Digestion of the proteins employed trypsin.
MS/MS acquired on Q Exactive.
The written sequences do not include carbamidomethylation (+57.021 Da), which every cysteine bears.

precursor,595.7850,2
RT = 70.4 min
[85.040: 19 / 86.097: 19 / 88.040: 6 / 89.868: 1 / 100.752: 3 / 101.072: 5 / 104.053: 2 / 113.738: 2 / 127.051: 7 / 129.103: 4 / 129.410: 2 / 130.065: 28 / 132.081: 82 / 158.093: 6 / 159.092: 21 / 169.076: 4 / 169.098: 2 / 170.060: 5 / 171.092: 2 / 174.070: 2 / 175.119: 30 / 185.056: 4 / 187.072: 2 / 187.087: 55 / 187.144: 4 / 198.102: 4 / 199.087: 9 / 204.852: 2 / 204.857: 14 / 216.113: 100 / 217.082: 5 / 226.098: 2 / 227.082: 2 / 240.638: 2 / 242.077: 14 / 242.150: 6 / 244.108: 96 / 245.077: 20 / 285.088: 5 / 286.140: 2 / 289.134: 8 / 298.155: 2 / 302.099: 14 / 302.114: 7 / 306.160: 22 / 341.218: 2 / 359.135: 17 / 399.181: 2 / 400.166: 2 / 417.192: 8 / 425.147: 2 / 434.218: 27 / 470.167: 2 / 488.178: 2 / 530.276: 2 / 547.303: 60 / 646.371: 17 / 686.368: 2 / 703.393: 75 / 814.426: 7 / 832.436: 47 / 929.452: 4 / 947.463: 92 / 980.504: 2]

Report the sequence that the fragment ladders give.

The precursor m/z of 595.7850 at charge 2+ translates to a neutral mass of 1189.555 Da.

y ladder, read from the C-terminal end, beginning with water plus a proton (19.018):
y1 175.119: +156.101 = R
y2 306.160: +131.041 = M
y3 434.218: +128.058 = Q
y4 547.303: +113.085 = L/I
y5 646.371: +99.068 = V
y6 703.393: +57.022 = G
y7 832.436: +129.043 = E
y8 947.463: +115.027 = D
Going from the last y ion to the whole peptide (MH+): 243.10 = a mass that would fit D + Q, or E + N, or G + W

Stepping through the b ions from the N-terminus, beginning from a proton (1.007):
b2 244.108: +243.101 = a mass that would fit D + Q, or E + N, or G + W
b3 359.135: +115.027 = D
b4 488.178: +129.043 = E

Result: <243.101>DEGVLQMR, incomplete where a mass is shown. Each L may be isoleucine.

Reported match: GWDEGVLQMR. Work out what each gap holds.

- GW: calculated 243.101, observed 243.101
Its calculated mass is 1189.555 Da, and the precursor gives 1189.555.

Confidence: confident
Fragment assignments: 216.113: a(2), 244.108: b(2), 947.463: y(8), 703.393: y(6), 547.303: y(4), 832.436: y(7), 175.119: y(1), 434.218: y(3), 306.160: y(2), 159.092: Imm-W, 245.077: DE internal, 86.097: Imm-L/I, 359.135: b(3), 646.371: y(5), 302.099: DEG internal, 289.134: y(2)-NH3, 417.192: y(3)-NH3, 814.426: y(7)-H2O, 302.114: WD internal, 88.040: Imm-D, 158.093: y(1)-NH3, 242.150: LQ internal, 217.082: DE-CO internal, 101.072: Imm-Q, 929.452: y(8)-H2O, 286.140: EGV internal, 530.276: y(4)-NH3, 187.072: EG internal, 686.368: y(6)-NH3, 488.178: b(4), 341.218: VLQ internal, 226.098: b(2)-H2O, 470.167: b(4)-H2O, 104.053: Imm-M